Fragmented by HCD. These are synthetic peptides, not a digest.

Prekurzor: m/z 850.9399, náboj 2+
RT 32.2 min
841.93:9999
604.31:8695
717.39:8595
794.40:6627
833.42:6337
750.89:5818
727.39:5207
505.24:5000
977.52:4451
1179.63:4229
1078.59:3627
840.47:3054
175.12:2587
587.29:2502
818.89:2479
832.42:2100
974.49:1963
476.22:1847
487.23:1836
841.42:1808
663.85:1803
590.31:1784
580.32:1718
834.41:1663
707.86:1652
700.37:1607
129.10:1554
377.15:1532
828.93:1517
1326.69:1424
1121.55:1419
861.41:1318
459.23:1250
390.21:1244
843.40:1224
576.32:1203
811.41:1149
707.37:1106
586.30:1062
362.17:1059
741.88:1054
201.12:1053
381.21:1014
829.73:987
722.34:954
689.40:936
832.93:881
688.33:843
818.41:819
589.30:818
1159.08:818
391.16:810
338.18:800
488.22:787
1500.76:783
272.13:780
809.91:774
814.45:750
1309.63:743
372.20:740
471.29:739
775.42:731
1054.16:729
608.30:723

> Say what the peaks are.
{"175.12": "y1", "338.18": "y2", "580.32": "y4", "727.39": "y5", "840.47": "y6", "977.52": "y7", "1078.59": "y8", "1179.63": "y9", "590.31": "y9^2+", "1326.69": "y10", "663.85": "y10^2+", "707.37": "y11^2+", "1500.76": "y12", "750.89": "y12^2+", "794.40": "y13^2+", "201.12": "b2", "861.41": "b8", "974.49": "b9", "1121.55": "b10", "741.88": "y12-18^2+", "843.40": "b8-18", "841.93": "precursor-18^2+", "390.21": "internal FNK", "487.23": "internal FTTH", "707.86": "y11^2+ M+1"}

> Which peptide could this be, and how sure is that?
{"ISSSFTTHIFNKYR": 0.99}

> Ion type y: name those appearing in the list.
y1, y2, y4, y5, y6, y7, y8, y9, y10, y11, y12 and y13.